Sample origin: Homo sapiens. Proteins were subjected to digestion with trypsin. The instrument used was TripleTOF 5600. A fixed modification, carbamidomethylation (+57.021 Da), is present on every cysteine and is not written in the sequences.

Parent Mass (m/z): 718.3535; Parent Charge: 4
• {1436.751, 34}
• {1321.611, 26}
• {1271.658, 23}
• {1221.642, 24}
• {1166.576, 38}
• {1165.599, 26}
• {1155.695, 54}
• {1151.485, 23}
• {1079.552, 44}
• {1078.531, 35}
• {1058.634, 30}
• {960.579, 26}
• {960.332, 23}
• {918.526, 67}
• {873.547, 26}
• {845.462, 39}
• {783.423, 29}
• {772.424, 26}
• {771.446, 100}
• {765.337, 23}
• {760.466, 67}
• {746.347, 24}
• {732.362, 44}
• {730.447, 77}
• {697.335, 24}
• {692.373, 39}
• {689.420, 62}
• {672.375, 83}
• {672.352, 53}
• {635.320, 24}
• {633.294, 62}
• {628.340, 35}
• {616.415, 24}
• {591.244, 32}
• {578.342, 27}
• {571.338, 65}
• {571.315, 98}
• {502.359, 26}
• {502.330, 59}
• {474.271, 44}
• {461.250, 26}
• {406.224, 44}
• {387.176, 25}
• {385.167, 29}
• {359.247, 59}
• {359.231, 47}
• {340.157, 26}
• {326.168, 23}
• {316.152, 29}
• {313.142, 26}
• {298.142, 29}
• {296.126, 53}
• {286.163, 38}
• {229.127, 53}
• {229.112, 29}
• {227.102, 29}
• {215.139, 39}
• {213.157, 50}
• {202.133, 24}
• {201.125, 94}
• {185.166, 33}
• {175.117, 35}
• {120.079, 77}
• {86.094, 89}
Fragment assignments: y1 175.117, y4 474.271, y5 571.315, y5++ 286.163, y6 672.375, y7 771.446, y9 1078.531, b3 316.152, b11 1151.485, b13 1321.611, y2-NH3 229.127, b3-H2O 298.142, b4-H2O 385.167, a2 201.125, PSQYD internal 591.244, imm. L/I 86.094, imm. F 120.079
Likeliest peptide: DLSSPSQYDTGVALTGLSCFVTPDLAR (confidence 90%)
Modifications: only the fixed ones; Error: +1.6 ppm; Explained intensity: 34%; Bonds covered: 9 of 26; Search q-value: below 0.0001; Protein's organism: Homo sapiens